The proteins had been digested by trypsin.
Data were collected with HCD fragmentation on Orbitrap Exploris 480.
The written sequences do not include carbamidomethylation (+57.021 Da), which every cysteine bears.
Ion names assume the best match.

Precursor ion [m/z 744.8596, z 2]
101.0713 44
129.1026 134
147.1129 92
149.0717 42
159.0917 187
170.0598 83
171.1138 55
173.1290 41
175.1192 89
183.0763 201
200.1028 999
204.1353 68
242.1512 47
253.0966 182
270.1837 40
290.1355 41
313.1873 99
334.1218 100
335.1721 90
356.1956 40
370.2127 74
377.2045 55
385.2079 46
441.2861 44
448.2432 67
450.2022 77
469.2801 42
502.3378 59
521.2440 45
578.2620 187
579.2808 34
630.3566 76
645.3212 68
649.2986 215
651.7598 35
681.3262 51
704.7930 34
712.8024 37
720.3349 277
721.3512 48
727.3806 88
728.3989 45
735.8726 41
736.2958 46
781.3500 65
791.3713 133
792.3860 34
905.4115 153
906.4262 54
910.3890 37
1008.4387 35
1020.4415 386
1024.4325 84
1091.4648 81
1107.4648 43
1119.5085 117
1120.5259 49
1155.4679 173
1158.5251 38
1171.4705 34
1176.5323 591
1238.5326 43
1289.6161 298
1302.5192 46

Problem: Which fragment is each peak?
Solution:
m/z 147.1129: y1+ +K
m/z 204.1353: y2+ +G
m/z 335.1721: y3+ +M
m/z 450.2022: y4+ +D
m/z 521.2440: y5+ +A
m/z 578.2620: y6+ +G
m/z 649.2986: y7+ +A
m/z 720.3349: y8+ +A
m/z 791.3713: y9+ +A
m/z 905.4115: y10+ +N
m/z 1020.4415: y11+ +D
m/z 1119.5085: y12+ +V
m/z 1176.5323: y13+ +G
m/z 1289.6161: y14+ +I
m/z 200.1028: b2+ +AQ
m/z 313.1873: b3+ +I
m/z 370.2127: b4+ +G
m/z 469.2801: b5+ +V
m/z 129.1026: y1-H2O+
m/z 1158.5251: y13-H2O+
m/z 183.0763: b2-NH3+
m/z 681.3262: b7-NH3+
m/z 171.1138: int. IG
m/z 242.1512: int. QI
m/z 270.1837: int. IGV
m/z 385.2079: int. IGVD
m/z 101.0713: immonium Q

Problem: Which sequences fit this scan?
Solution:
* AQIGVDNAAAGADMGK (0.99)
Another precursor seems to contribute: WM[Oxidation]MNEDAM[Oxidation]ATEK, 2+, precursor 744.79. Ions: b2+ 334.1218, y3+ 377.2045, y4+ 448.2432, y8+ 910.3890, y9+ 1024.4325, y10+ 1155.4679